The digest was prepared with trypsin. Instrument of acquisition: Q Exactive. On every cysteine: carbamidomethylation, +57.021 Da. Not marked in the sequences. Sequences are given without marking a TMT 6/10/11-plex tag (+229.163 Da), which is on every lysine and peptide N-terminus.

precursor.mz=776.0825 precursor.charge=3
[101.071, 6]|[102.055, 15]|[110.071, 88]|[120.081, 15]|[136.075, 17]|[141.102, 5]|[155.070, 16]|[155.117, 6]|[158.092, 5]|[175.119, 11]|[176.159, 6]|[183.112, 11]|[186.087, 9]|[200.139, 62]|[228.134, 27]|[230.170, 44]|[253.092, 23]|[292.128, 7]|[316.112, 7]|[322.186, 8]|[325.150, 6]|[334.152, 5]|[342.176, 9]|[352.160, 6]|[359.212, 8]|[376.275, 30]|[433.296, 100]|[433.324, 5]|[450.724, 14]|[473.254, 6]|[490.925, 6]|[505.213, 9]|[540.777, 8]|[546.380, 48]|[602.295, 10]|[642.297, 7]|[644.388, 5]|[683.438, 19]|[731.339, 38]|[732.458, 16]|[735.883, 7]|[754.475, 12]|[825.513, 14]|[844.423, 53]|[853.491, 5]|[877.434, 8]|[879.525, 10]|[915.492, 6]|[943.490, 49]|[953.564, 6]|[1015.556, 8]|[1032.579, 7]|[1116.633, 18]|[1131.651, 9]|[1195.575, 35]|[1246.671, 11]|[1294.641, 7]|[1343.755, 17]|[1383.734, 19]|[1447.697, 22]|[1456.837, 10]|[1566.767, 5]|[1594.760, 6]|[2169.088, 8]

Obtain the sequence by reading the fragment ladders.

The precursor is at m/z 776.0825, its charge is 3+, and its neutral mass is 2325.226 Da.

y ions: C-terminus first, starting mass water plus a proton (19.018):
y1 376.275: +357.257 = K(+229.16)
y2 433.296: +57.021 = G
y3 546.380: +113.084 = L/I
y4 732.458: +186.078 = W
y5 879.525: +147.067 = F
y6 1032.579: +153.054 = H(+15.99)
y7 1131.651: +99.072 = V
y8 1246.671: +115.020 = D
y9 1383.734: +137.063 = H
Going from the last y ion to the whole peptide (MH+): 942.50 = a gap of unknown composition

b ions, from the N-terminus, starting at a proton (1.007):
b1 359.212: +358.205 = E with the terminal +229.16
b2 473.254: +114.042 = N
b3 602.295: +129.041 = E
b4 731.339: +129.044 = E
b5 844.423: +113.084 = L/I
b6 943.490: +99.067 = V
b8 1195.575: +252.085 = a gap (could be D + H, in either order)
b9 1294.641: +99.066 = V
b10 1447.697: +153.056 = H(+15.99)
b11 1594.760: +147.063 = F

The spectrum is assigned to ENEELVHDVH[+15.9949]FWIGK, calculated mass 2325.216 Da. These steps cannot tell L from I.

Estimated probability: 90%
Marked peaks: {"imm E": 102.055, "imm H": 110.071, "imm F": 120.081, "tag ion": 230.170, "internal-HD": 253.092, "internal-FW": 334.152, "internal-VHD": 352.160, "b1": 359.212, "y1": 376.275, "y2": 433.296, "b2": 473.254, "internal-HDVH[+15.9949]": 505.213, "b7(2+)": 540.777, "y3": 546.380, "b3": 602.295, "b4": 731.339, "y4": 732.458, "b5": 844.423, "y5": 879.525, "a6": 915.492, "b6": 943.490, "y6-17": 1015.556, "y6": 1032.579, "y7": 1131.651, "b8": 1195.575, "y8": 1246.671, "b9": 1294.641, "y9": 1383.734, "b10": 1447.697, "a11": 1566.767, "b11": 1594.760}